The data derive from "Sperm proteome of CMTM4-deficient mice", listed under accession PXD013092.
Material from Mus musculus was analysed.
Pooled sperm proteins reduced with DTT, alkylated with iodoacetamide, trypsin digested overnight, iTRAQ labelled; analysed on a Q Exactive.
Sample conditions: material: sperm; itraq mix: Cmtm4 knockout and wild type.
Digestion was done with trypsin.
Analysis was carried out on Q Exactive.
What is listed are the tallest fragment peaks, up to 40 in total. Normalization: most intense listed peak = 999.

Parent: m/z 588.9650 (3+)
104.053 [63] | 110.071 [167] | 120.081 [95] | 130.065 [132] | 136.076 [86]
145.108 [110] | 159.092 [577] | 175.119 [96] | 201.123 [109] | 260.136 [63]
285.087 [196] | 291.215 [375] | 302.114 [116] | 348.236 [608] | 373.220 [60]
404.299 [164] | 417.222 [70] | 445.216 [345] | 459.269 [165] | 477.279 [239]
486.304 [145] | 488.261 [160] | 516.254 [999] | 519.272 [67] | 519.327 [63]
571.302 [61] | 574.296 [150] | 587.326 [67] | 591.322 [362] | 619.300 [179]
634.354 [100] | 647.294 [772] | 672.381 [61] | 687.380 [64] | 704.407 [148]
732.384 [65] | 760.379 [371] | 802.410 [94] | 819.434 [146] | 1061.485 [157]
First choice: [+144.1021]-DGQAMLWDLNEGK[+144.1021] (confidence 0.99)
Calculated mass: 1763.8756 Da
Error: -1.4 ppm
Backbone bonds with an ion: 11 of 12
Protein: Small ribosomal subunit protein RACK1 (Rack1, P68040)
Position in protein: 213-225
Assigned peaks:
104.053 imm(M)
145.108 cleaved tag
159.092 imm(W)
260.136 b1
291.215 y1
302.114 int WD
348.236 y2
417.222 a3
445.216 b3
459.269 y3-H2O
477.279 y3
488.261 a4
516.254 b4
574.296 y4-NH3
591.322 y4
619.300 a5
647.294 b5
687.380 y5-NH3
704.407 y5
732.384 a6
760.379 b6
802.410 y6-NH3
819.434 y6
1061.485 b8